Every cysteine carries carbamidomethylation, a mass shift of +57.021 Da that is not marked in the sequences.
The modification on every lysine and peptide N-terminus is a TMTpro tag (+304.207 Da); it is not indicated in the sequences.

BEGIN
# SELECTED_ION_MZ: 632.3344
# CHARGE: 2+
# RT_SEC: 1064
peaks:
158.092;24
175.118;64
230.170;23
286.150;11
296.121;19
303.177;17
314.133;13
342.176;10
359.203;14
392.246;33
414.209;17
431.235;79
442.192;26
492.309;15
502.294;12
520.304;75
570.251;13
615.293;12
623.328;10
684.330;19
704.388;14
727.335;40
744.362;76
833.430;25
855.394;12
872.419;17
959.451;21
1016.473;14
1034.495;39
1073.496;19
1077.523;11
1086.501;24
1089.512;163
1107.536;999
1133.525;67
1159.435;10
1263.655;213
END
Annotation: {"y1-NH3": 158.092, "y1": 175.118, "y3-NH3": 286.150, "int PSE-H2O": 296.121, "y3": 303.177, "int PSE": 314.133, "b1": 392.246, "y4-NH3": 414.209, "y4": 431.235, "int QPSE": 442.192, "a2": 492.309, "b2-H2O": 502.294, "b2": 520.304, "int PSEQGA": 570.251, "precursor-H2O 2+": 623.328, "b4": 704.388, "y7-NH3": 727.335, "y7": 744.362, "b5": 833.430, "y8-NH3": 855.394, "y8": 872.419, "precursor": 1263.655}
Ranked matches:
1. SQPSEQGAR - 0.99
Formula: C45[13C]7H87N15[15N]2O19
Calculated monoisotopic mass: 1262.6540 Da
Bond coverage: 6 of 8
Protein: Leucine zipper protein 1 (Luzp1, Q8R4U7)
Species: Mus musculus
Measured neutral mass: 1262.654 Da

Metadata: Organism: Mus musculus. Experimental condition: material: chondrocytes; extract: total protein (unenriched); fraction: 12. The proteins had been digested by trypsin. Source instrument: Orbitrap Fusion Lumos.